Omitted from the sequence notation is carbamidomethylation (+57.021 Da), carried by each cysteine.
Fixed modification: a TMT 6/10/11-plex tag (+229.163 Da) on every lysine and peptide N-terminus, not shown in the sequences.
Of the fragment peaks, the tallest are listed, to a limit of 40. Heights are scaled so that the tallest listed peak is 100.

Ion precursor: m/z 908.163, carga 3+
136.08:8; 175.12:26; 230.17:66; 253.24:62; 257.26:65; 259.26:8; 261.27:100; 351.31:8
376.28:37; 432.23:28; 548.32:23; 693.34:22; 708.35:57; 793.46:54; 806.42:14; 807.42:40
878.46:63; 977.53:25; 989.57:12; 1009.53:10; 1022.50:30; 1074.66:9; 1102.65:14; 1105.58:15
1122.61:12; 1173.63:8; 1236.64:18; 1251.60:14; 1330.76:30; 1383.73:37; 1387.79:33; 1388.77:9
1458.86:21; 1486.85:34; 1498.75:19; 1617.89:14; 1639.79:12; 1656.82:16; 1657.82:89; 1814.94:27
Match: DKTEGLLDGVMQVAVCGDK, firm
Molecular formula: C108[13C]12H203N26[15N]3O37S2; Matched intensity: 43%; Cleavages seen: 12 of 18; Species: Mytilus galloprovincialis; Measured neutral mass: 2721.467 Da
What each peak is:
y1 376.28
y3 548.32
y4 708.35
y5 807.42
y6 878.46
y7 977.53
y8 1105.58
y9 1236.64
b5 989.57
b6 1102.65
b8 1330.76
b9 1387.79
b10 1486.85
b11 1617.89
a6 1074.66
a10 1458.86
cleaved tag 230.17

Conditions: Taxonomy: Mytilus galloprovincialis. Protease for the digest: trypsin. Which instrument? LTQ Orbitrap Elite.